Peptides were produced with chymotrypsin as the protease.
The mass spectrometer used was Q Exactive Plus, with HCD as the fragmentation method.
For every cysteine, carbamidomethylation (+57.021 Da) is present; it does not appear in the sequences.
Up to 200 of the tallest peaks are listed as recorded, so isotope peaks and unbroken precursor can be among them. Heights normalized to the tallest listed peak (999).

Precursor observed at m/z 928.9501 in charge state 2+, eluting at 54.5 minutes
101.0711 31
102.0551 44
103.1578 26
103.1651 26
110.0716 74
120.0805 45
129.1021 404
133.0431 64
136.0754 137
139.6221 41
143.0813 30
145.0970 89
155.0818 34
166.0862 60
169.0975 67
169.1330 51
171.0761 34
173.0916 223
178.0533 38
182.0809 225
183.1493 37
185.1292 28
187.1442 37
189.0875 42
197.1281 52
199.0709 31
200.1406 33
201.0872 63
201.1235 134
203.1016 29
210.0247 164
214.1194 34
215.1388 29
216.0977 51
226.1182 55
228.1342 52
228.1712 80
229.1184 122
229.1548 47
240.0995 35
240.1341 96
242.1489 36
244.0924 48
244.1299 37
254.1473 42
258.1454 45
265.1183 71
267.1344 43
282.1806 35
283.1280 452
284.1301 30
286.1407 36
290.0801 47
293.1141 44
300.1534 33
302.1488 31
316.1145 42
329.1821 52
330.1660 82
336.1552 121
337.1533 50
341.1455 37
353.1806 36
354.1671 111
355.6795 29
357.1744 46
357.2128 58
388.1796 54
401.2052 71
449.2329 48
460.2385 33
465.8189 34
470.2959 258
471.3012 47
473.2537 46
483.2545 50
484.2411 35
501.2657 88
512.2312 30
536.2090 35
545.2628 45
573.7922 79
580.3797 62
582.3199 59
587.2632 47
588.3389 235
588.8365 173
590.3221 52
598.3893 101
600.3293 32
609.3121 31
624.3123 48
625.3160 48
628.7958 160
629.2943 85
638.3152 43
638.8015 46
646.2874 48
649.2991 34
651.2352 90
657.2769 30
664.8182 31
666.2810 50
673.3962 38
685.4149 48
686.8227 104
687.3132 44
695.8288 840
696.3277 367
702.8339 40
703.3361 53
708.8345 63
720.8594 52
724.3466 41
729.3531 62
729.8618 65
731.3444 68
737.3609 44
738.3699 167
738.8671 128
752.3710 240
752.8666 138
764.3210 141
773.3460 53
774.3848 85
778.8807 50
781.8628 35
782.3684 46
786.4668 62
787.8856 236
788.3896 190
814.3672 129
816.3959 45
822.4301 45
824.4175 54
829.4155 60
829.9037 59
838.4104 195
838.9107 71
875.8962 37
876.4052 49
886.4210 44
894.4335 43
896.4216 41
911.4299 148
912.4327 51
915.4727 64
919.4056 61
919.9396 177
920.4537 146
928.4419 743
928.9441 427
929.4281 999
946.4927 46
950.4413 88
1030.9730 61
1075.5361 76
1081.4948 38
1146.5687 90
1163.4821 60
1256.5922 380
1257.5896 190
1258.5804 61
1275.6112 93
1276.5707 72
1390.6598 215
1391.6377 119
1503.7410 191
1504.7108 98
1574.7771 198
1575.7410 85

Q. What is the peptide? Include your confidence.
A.
1) VKEKLSTCEAEDIATY, probability 98%

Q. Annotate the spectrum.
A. 102.06 = Imm-E; 133.04 = Imm-C(cam); 136.08 = Imm-Y; 145.10 = AT-CO internal; 155.08 = AT-H2O internal; 171.08 = ST-H2O internal; 173.09 = AT internal; 182.08 = y1; 185.13 = IA internal; 189.09 = ST internal; 201.09 = EA internal; 201.12 = LS internal; 228.17 = b2; 229.12 = DI internal; 240.13 = KE-H2O internal; 258.15 = KE internal; 265.12 = y2-H2O; 283.13 = y2; 284.13 = y2 isotope; 290.08 = CE internal; 300.15 = DIA internal; 316.11 = AED internal; 336.16 = y3-H2O; 354.17 = y3; 357.21 = b3; 401.21 = DIAT internal; 449.23 = y4-H2O; 573.79 = b10²⁺; 580.38 = b5-H2O; 598.39 = b5; 638.32 = b11²⁺; 685.41 = b6; 686.82 = b12-H2O²⁺; 687.31 = b12-NH3²⁺; 695.83 = b12²⁺; 696.33 = b12²⁺ isotope; 752.37 = b13²⁺; 752.87 = b13²⁺ isotope; 778.88 = b14-H2O²⁺; 782.37 = y7; 786.47 = b7; 787.89 = b14²⁺; 788.39 = b14²⁺ isotope; 829.42 = b15-H2O²⁺; 829.90 = b15-NH3²⁺; 838.41 = b15²⁺; 838.91 = b15²⁺ isotope; 919.94 = precursor-H2O²⁺; 920.45 = precursor-NH3²⁺; 928.94 = precursor²⁺; 946.49 = b8; 1075.54 = b9; 1146.57 = b10; 1275.61 = b11; 1390.66 = b12; 1503.74 = b13; 1574.78 = b14

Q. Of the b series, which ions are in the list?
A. b2, b3, b5, b6, b7, b8, b9, b10, b11, b12, b13, b14 and b15.

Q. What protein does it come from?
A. Small ribosomal subunit protein mS27 (MRPS27, Q92552), residues 360 to 375.

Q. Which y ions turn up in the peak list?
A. y1, y2, y3 and y7.